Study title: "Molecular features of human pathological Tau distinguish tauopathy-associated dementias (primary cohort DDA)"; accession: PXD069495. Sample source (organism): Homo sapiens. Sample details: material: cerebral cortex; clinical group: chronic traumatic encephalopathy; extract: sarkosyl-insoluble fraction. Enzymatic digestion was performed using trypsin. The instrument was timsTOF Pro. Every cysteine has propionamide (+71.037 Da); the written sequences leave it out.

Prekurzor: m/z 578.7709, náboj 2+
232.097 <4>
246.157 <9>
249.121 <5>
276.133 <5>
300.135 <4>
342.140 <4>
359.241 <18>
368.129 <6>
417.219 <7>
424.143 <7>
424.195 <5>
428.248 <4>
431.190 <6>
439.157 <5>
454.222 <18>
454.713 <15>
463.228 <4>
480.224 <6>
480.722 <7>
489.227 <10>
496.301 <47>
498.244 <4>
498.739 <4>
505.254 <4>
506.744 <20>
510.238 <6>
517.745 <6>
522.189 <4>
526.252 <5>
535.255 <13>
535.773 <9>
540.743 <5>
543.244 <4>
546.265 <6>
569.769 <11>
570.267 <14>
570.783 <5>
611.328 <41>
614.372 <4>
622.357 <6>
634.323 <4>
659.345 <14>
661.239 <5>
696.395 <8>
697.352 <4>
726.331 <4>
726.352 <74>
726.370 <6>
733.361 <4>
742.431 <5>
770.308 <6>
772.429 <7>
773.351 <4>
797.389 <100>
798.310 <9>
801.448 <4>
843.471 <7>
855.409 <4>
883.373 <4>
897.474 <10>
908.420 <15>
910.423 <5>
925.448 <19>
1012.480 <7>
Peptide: SGSQADDHIAR - very strong
PTMs: none
Theoretical neutral mass: 1155.5269 Da
Precursor mass error: +0.3 ppm
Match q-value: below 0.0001
Protein: Dihydropyrimidinase-related protein 4 (DPYSL4, O14531)
Position in protein: 542-552
Protein's organism: Homo sapiens
Specificity: one end was not made by the enzyme
Order taken from the database: A10-R11
Peak labels: y_2 at 246.157 | y_3 at 359.241 | y_4 at 496.301 | y_5 at 611.328 | y_6 at 726.352 | y_7 at 797.389 | y_8 at 925.448 | y_8(2+) at 463.228 | y_9 at 1012.480 | y_9(2+) at 506.744 | y_10(2+) at 535.255 | b_3 at 232.097 | b_5 at 431.190 | b_7 at 661.239 | b_8 at 798.310 | y_8-NH3 at 908.420 | y_8-H2O(2+) at 454.222 | y_8-NH3(2+) at 454.713 | y_10-H2O(2+) at 526.252 | b_4-H2O at 342.140 | a_8 at 770.308 | parent-H2O(2+) at 569.769 | parent-NH3(2+) at 570.267 | internal ADDH at 439.157